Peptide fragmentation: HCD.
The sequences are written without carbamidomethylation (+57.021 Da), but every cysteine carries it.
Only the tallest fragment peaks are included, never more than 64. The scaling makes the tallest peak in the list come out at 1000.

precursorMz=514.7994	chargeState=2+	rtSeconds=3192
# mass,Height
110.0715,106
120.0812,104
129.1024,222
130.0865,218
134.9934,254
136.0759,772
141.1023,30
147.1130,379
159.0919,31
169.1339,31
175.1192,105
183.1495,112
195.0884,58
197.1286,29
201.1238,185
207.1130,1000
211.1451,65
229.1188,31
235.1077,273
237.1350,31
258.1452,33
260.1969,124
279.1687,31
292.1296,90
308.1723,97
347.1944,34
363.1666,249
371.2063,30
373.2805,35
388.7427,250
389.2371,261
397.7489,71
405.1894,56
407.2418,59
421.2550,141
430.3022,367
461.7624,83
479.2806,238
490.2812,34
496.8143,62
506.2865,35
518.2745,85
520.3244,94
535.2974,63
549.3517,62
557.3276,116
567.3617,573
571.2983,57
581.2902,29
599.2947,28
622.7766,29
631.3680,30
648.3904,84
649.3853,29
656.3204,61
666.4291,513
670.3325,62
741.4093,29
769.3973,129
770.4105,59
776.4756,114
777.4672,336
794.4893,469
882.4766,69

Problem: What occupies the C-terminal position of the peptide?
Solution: K (lysine).

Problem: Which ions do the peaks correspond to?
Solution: 147.1130: y1; 260.1969: y2; 373.2805: y3; 430.3022: y4; 567.3617: y5; 666.4291: y6; 794.4893: y7; 397.7489: y7++; 479.2806: y8++; 235.1077: b2; 363.1666: b3; 599.2947: b5; 656.3204: b6; 769.3973: b7; 882.4766: b8; 129.1024: y1-H2O; 130.0865: y1-NH3; 777.4672: y7-NH3; 389.2371: y7-NH3++; 207.1130: a2; 571.2983: a5; 741.4093: a7; 506.2865: precursor-NH3++; 195.0884: HG internal; 237.1350: VH internal; 292.1296: YQ internal; 308.1723: HGL internal; 407.2418: VHGL internal; 421.2550: HGLL internal; 110.0715: immonium H; 136.0759: immonium Y

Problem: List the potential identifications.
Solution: AYQVHGLLK
Chance of being right: 0.99

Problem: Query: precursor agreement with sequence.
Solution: m/z calculated: 514.7980. Resulting error: +2.7 ppm.

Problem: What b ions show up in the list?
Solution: b2, b3, b5, b6, b7 and b8.